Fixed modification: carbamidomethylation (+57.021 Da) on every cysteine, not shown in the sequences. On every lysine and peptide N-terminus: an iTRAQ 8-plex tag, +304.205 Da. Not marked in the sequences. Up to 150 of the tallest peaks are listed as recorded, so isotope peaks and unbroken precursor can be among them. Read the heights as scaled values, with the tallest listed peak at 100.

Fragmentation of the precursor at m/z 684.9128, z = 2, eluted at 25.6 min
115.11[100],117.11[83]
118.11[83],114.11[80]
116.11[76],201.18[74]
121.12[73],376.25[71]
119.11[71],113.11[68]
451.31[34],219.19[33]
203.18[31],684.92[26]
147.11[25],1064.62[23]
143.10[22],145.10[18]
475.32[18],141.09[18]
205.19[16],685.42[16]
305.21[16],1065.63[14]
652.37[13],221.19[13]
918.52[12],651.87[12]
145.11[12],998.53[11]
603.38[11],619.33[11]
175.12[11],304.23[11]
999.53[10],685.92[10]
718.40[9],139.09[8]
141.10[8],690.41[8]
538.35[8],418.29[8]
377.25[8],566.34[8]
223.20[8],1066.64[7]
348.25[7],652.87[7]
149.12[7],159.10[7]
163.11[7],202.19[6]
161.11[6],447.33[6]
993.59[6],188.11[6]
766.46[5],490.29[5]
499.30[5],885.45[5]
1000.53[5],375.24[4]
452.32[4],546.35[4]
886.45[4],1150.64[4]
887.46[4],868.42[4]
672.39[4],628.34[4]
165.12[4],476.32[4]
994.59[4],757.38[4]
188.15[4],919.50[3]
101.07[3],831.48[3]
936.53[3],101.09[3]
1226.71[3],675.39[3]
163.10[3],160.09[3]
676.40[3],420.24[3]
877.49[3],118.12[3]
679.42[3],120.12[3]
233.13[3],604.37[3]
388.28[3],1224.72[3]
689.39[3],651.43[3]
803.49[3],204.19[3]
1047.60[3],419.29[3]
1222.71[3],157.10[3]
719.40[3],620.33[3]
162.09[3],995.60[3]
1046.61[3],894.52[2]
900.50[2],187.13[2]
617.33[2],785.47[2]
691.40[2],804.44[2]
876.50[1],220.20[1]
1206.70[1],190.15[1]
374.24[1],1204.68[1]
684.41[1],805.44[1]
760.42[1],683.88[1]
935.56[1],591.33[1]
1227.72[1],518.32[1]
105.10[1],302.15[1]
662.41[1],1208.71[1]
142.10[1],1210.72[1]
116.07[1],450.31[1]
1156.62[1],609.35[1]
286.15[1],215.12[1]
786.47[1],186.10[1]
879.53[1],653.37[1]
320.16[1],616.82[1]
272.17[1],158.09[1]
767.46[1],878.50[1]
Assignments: 451.31 [y1], 566.34 [y2], 679.42 [y3], 766.46 [y4], 894.52 [y5], 993.59 [y6], 376.25 [b1], 475.32 [b2], 603.38 [b3], 690.41 [b4], 803.49 [b5], 918.52 [b6], 876.50 [y5-H2O], 877.49 [y5-NH3], 672.39 [b4-H2O], 785.47 [b5-H2O], 900.50 [b6-H2O], 348.25 [a1], 662.41 [a4], 684.92 [p++], 101.07 [imm(Q)], 113.11 [reporter], 114.11 [reporter], 115.11 [reporter], 116.11 [reporter], 117.11 [reporter], 118.11 [reporter], 118.12 [reporter], 119.11 [reporter], 120.12 [reporter], 121.12 [reporter], 377.25 [b1 13C], 452.32 [y1 13C], 476.32 [b2 13C], 604.37 [b3 13C], 685.42 [p++ 13C], 685.92 [p++ 13C2], 767.46 [y4 13C], 878.50 [y5-NH3 13C], 994.59 [y6 13C], 995.60 [y6 13C2]
Peptide call: AVQSLDK
P(correct): 99%
Next best: none
Modified residues: only the fixed ones | Mass error: -9.0 ppm | Matched intensity: 58% | Backbone bonds with an ion: 6 of 6 | Protein match: Actin-related protein 2/3 complex subunit 5 (ARPC5, O15511) | Location: 94-100 | Species: Homo sapiens | Neutral mass: 1367.811 Da | Order taken from the database: none

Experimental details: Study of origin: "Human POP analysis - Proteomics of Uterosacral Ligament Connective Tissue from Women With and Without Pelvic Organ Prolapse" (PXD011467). The specimen is from Homo sapiens. Recorded for this sample: material: uterosacral ligament connective tissue. Protease for the digest: trypsin. Recorded on Q Exactive.